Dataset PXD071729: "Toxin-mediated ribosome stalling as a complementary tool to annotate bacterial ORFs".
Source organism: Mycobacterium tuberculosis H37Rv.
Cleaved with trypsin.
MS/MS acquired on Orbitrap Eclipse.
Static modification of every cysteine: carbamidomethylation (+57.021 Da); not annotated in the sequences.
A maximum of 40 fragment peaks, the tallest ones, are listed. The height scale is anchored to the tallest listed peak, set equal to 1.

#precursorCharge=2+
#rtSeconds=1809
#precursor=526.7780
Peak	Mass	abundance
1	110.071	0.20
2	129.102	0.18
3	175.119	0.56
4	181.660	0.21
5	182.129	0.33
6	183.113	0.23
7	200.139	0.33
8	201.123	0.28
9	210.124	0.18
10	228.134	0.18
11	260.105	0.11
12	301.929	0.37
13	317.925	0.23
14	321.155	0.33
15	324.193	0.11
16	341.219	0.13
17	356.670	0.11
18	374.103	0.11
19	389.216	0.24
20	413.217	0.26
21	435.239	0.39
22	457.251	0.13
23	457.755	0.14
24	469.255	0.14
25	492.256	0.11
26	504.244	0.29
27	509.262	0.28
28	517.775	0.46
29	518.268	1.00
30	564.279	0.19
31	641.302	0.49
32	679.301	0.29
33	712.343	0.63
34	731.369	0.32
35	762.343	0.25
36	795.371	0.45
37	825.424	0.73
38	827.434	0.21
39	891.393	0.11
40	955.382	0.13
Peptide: QVLAHDVDR
Probability correct: 99%
Alternative assignments: none found
Modified residues: none; Molecular formula: C44H73N15O15; Precursor mass error: +0.4 ppm; Explained intensity: 55%; Bonds covered: 6 of 8; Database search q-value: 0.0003; Protein's organism: Mycobacterium tuberculosis; Neutral mass: 1051.541 Da
Assignments: imm. H = 110.071 | y1 = 175.119 | a2 = 200.139 | b2-H2O = 210.124 | b2 = 228.134 | y5^2 = 321.155 | b3-NH3 = 324.193 | b3 = 341.219 | y6^2 = 356.670 | y3 = 389.216 | y7^2 = 413.217 | y4 = 504.244 | precursor-H2O^2 = 517.775 | precursor-NH3^2 = 518.268 | y5 = 641.302 | y6 = 712.343 | y7 = 825.424